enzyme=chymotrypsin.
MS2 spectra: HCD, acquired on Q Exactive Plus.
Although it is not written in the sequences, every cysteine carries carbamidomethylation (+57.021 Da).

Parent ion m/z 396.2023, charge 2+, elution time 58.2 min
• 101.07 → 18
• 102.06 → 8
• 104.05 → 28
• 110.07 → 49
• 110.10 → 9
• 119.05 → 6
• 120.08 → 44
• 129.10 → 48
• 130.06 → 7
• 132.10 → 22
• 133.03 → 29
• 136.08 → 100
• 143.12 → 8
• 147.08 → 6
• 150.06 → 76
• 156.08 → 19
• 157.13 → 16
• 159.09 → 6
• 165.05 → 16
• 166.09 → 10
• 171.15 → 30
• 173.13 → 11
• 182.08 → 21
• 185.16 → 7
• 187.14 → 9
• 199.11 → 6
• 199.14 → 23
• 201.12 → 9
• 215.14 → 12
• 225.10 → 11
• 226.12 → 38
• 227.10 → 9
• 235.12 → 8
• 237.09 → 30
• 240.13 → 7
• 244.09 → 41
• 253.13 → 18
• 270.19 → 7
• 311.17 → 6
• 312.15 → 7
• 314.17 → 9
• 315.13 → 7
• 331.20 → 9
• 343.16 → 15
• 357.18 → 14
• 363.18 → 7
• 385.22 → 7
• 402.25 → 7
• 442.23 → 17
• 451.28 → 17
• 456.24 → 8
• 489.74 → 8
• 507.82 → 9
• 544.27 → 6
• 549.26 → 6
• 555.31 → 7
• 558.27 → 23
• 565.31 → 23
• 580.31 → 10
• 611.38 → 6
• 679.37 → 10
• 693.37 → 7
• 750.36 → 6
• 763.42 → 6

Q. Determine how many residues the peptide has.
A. Number of residues: 7.

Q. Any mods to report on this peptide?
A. No, none.

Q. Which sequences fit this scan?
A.
- VVDQLSM 99%

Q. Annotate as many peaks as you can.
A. {"150.06": "y1", "237.09": "y2", "199.14": "b2", "314.17": "b3", "442.23": "b4", "555.31": "b5", "171.15": "a2", "343.16": "VDQ internal", "357.18": "DQL internal", "456.24": "VDQL internal", "101.07": "immonium Q", "104.05": "immonium M"}

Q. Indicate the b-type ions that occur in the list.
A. b2, b3, b4 and b5.

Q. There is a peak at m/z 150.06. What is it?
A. Identity of m/z 150.06: y1 - the last residue (M), charge 1+.

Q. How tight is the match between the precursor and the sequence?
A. A theoretical m/z of 396.2020 puts the error at +0.7 ppm.

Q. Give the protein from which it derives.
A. Syntaxin-binding protein 1 (STXBP1, P61764), residues 32 to 38.